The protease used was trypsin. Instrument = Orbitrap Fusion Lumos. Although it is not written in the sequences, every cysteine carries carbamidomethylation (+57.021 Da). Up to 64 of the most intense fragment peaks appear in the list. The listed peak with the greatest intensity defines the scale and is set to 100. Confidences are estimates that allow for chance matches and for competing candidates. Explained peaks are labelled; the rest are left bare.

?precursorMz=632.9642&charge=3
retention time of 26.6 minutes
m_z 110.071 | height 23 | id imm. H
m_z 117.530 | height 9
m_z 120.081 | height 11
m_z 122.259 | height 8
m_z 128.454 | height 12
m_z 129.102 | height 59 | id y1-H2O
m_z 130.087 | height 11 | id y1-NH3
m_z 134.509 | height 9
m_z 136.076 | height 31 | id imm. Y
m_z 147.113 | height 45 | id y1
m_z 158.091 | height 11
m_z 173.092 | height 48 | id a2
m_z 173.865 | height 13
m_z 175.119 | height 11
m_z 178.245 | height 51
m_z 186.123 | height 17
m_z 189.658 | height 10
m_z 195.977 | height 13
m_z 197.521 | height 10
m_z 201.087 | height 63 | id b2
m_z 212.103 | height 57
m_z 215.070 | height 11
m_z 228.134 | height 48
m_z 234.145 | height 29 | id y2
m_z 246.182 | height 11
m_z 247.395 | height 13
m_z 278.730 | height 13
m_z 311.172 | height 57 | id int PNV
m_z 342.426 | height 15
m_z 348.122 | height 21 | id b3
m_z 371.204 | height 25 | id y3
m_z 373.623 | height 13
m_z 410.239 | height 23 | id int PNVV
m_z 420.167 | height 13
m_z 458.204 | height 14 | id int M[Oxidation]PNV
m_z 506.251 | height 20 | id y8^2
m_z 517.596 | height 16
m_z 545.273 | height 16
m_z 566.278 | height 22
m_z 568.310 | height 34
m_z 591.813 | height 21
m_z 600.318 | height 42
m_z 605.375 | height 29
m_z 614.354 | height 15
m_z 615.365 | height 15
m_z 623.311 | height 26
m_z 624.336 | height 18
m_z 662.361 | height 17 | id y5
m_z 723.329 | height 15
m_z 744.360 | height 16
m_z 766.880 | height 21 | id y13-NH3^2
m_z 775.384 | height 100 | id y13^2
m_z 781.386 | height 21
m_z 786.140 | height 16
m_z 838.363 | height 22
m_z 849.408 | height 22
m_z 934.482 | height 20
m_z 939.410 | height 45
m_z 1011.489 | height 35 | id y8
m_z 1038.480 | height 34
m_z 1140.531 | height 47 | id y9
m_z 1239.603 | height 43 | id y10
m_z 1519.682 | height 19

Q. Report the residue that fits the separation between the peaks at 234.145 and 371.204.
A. Spacing 137.059 -> histidine (H), residue mass 137.059.

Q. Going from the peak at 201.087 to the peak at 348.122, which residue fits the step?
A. gap=147.035; residue=methionine (M) with oxidation; residue mass=147.035

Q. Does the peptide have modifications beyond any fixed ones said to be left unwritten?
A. The answer is yes: oxidation on M3 and deamidation on N11.

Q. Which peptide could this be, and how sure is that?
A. {"AEM[Oxidation]PNVVEAYN[Deamidated]KYHSK": 0.95}

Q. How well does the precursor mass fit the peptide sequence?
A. The deviation from the calculated m/z of 632.9647 is -0.8 ppm.

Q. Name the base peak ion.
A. m/z 775.384 is labelled y13^2, which refers to the last 13 residues (PNVVEAYNKYHSK), charge 2+.